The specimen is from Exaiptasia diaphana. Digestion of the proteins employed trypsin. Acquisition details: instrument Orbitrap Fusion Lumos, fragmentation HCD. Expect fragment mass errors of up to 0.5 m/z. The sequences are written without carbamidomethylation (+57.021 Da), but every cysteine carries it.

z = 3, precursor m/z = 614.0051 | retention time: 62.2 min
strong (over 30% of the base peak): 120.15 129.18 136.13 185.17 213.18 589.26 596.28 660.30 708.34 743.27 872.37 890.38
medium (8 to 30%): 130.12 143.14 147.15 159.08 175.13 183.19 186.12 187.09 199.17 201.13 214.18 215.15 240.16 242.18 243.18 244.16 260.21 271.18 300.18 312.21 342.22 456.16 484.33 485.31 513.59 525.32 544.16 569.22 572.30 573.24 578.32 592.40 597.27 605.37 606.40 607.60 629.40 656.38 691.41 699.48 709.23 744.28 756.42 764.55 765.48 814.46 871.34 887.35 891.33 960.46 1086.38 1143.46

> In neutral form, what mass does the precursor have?
That works out to 1838.993 Da: (m/z − 1.00728) × 3.

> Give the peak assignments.
147.15 [y1] | 260.21 [y2] | 569.22 [y5] | 743.27 [y7] | 890.38 [y8] | 1086.38 [y10] | 544.16 [y10^2+] | 1143.46 [y11] | 572.30 [y11^2+] | 629.40 [y12^2+] | 708.34 [y14^2+] | 814.46 [y16^2+] | 871.34 [y17^2+] | 213.18 [b2] | 312.21 [b3] | 129.18 [y1-18] | 242.18 [y2-18] | 872.37 [y8-18] | 185.17 [a2] | 484.33 [a5] | 120.15 [imm(F)] | 891.33 [y8 M+1]

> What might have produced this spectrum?
VIVLSANGPVFSSGHDLK (confident)

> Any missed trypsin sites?
There are none.

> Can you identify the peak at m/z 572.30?
Ion y11^2+ is the peak at m/z 572.30: the last 11 residues (GPVFSSGHDLK), charge 2+.

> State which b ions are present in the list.
b2 and b3.